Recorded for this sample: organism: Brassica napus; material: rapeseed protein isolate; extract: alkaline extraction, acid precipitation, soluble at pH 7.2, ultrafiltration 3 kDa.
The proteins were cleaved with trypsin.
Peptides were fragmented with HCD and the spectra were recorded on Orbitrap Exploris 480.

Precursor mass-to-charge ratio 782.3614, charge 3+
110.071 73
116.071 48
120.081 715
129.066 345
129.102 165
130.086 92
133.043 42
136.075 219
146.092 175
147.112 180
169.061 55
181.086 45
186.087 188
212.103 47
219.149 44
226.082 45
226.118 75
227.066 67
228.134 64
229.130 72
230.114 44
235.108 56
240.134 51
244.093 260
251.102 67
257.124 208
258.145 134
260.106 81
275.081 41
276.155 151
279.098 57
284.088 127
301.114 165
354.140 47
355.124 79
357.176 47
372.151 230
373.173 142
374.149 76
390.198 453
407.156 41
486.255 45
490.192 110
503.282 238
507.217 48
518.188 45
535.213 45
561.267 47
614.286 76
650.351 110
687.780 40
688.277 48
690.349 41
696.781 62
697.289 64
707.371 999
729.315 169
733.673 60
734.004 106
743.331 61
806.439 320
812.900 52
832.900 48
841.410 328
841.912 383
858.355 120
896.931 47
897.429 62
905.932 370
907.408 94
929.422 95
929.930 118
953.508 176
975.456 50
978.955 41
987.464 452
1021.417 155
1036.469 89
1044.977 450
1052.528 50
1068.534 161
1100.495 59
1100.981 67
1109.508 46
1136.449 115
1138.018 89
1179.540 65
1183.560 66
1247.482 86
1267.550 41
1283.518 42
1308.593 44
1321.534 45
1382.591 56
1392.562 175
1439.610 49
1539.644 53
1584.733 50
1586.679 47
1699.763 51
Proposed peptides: {"AGQDYEGGRDLDDFVGFINEK": "99%"}
PTMs: none
Elemental formula: C102H149N27O37
Precursor error: +0.7 ppm
Share of listed intensity explained: 73%
Bonds covered: 16 of 20
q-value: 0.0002
Annotation: 707.37 -> y6; 120.08 -> F immonium; 390.20 -> y3; 987.46 -> y17++; 1044.98 -> y18++; 841.91 -> y15++ 13C; 905.93 -> y16++; 129.07 -> b2; 841.41 -> y15++; 806.44 -> y7; 244.09 -> QD internal; 503.28 -> y4; 372.15 -> b4; 136.08 -> Y immonium; 257.12 -> b3; 186.09 -> GQ internal; 147.11 -> y1; 953.51 -> y8; 1392.56 -> b13; 301.11 -> GQD internal; 129.10 -> y1-H2O; 1068.53 -> y9; 276.16 -> y2; 373.17 -> y3-NH3; 258.15 -> y2-H2O; 650.35 -> y5; 130.09 -> y1-NH3; 1036.47 -> y18-NH3++; 355.12 -> b4-NH3; 229.13 -> a3; 251.10 -> DY-CO internal; 1183.56 -> y10; 228.13 -> IN internal; 697.29 -> b13++ 13C; 897.43 -> y16-H2O++ 13C; 696.78 -> b13++; 1100.50 -> y19-NH3++; 279.10 -> DY internal; 1539.64 -> b14; 812.90 -> y14++; 688.28 -> b13-NH3++; 832.90 -> y15-NH3++; 507.22 -> a5; 357.18 -> INE internal; 354.14 -> b4-H2O; 896.93 -> y16-H2O++; 535.21 -> b5; 486.26 -> y4-NH3; 518.19 -> b5-NH3; 978.96 -> y17-NH3++; 407.16 -> QDY internal; 690.35 -> y6-NH3; 687.78 -> b13-H2O++